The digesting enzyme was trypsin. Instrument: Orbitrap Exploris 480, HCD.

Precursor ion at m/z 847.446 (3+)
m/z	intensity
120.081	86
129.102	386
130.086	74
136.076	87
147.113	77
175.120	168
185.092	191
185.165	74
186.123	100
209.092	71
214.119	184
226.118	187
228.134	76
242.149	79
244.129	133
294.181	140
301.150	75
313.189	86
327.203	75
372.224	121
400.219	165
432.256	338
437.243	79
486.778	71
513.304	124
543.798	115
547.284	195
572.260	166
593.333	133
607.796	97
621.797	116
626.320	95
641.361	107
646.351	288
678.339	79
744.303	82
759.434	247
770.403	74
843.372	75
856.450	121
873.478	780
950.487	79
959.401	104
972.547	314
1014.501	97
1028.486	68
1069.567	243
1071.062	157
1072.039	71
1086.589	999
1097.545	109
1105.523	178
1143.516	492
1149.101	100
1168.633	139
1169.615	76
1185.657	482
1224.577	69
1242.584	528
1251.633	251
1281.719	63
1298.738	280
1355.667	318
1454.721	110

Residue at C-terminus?
Arginine, symbol R.

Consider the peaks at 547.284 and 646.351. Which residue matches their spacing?
The gap amounts to 99.067; the matching residue is valine (V) at residue mass 99.068.

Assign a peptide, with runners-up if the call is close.
DKGVLQEEEDVLVNVNLVDKER
Match confidence: almost certain, 98%
Other candidates: -

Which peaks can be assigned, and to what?
ion	m/z
y1	175.120
internal KG	186.123
internal VN	214.119
b2-H2O	226.118
internal NL	228.134
internal LQ	242.149
b2	244.129
b3	301.150
internal VNV	313.189
internal LVN	327.203
a4	372.224
b4	400.219
y3	432.256
y7^2+	437.243
y8^2+	486.778
b5	513.304
y9^2+	543.798
y4	547.284
b10^2+	572.260
y10^2+	593.333
b11^2+	621.797
b6	641.361
y5	646.351
b12^2+	678.339
y6	759.434
b7	770.403
y7-NH3	856.450
y7	873.478
y16^2+	950.487
y8	972.547
b9	1028.486
y9-NH3	1069.567
y18^2+	1071.062
y9	1086.589
b10	1143.516
y20^2+	1149.101
y10-NH3	1168.633
y10	1185.657
b11-H2O	1224.577
b11	1242.584
y11-NH3	1281.719
y11	1298.738
b12	1355.667

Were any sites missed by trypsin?
2, located after K2 and K20.